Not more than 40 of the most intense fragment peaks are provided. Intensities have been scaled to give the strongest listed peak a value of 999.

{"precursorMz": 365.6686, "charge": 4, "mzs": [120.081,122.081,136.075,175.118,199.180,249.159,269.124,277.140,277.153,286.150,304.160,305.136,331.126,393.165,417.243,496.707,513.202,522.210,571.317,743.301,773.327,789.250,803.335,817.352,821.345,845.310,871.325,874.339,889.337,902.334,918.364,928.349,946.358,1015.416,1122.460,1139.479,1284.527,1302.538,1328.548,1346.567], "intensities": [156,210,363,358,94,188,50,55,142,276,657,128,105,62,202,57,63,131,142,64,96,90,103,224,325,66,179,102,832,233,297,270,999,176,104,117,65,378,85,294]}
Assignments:
- 175.118: y1
- 304.160: y2
- 417.243: y3
- 571.317: y5
- 821.345: y7
- 1346.567: y11
- 277.153: b2
- 889.337: b7
- 946.358: b8
- 286.150: y2-H2O
- 803.335: y7-H2O
- 1328.548: y11-H2O
- 871.325: b7-H2O
- 928.349: b8-H2O
- 249.159: a2
- 918.364: a8
- 120.081: F immonium
- 136.075: Y immonium
Peptide: LYFNTPDGPLER, carrying a calcium ion in place of two protons (+37.947 Da) at an undetermined site, probability 0.90
Precursor neutral mass: 1458.645 Da

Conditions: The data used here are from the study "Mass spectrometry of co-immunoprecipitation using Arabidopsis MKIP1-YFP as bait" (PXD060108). The analysed material came from Arabidopsis thaliana. Sample conditions: strain: Col-0; extract: anti-YFP co-immunoprecipitate. Protein digestion was performed with trypsin. The instrument used was Q Exactive. Fragments with a clear isotope pattern were recalculated as singly charged ions.